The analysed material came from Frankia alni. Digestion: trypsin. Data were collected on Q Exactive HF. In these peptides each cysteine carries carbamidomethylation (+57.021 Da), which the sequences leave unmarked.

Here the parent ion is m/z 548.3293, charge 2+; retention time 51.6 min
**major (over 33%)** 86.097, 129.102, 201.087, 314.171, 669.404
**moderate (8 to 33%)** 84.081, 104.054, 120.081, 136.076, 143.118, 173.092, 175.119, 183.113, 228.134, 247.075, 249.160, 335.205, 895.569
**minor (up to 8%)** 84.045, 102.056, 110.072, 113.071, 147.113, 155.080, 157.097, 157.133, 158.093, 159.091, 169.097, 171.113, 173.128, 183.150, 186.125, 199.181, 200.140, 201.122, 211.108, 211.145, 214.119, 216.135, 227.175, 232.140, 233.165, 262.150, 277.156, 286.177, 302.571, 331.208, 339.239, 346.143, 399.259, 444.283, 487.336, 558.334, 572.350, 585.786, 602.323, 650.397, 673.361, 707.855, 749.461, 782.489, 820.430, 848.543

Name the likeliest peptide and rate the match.
AELLPGLVAGR, 99%

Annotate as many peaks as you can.
Imm-E-H2O = 84.045; Imm-L/I = 86.097; Imm-E = 102.056; int. GL-CO = 143.118; int. PG = 155.080; y_1-NH3 = 158.093; int. GL = 171.113; a_2 = 173.092; y_1 = 175.119; int. LP-CO = 183.150; int. LL-CO = 199.181; b_2 = 201.087; int. LP = 211.145; int. LL = 227.175; int. VAG = 228.134; y_2 = 232.140; a_3 = 286.177; b_3 = 314.171; y_7(2+) = 335.205; y_6 = 572.350; y_7 = 669.404; y_8 = 782.489; y_9 = 895.569

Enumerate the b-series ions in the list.
b2 and b3.

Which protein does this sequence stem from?
Acyl-CoA dehydrogenase (FRAAL0379, Q0RTP3), residues 111 to 121.

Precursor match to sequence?
The theoretical m/z is 548.3297, which gives an error of -0.7 ppm.